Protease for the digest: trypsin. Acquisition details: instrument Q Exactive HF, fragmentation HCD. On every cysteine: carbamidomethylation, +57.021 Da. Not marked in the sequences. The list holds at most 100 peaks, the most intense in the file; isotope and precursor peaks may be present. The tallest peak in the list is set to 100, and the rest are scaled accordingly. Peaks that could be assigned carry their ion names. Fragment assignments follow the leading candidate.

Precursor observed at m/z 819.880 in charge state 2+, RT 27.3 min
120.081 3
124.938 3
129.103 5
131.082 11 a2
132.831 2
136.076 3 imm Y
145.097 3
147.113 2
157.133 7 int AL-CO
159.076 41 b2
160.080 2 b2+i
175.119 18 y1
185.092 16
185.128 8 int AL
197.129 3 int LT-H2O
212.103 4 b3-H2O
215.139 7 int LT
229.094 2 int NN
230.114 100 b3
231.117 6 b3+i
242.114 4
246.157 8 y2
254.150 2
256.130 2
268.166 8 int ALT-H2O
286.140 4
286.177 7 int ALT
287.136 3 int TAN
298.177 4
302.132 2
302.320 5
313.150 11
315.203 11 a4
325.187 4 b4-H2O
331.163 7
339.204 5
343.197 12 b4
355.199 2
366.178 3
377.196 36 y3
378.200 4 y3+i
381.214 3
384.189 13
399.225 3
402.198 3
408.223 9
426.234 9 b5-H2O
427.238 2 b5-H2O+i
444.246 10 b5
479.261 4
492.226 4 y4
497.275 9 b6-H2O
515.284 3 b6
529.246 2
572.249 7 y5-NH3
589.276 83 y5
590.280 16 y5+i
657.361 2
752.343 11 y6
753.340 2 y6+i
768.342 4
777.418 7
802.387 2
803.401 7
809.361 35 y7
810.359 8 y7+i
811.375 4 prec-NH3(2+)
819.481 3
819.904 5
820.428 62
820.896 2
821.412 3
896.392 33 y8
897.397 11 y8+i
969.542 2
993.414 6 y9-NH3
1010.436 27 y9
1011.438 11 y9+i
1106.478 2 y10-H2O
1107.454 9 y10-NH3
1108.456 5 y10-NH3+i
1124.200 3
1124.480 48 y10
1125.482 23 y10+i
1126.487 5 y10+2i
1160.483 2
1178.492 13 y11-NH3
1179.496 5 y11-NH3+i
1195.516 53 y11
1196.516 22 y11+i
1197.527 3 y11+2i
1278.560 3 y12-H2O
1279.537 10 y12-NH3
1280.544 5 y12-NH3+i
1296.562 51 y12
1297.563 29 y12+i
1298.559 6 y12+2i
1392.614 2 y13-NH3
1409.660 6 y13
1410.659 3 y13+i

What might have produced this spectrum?
SAALTANNSGYPDMAR, near certain, 99%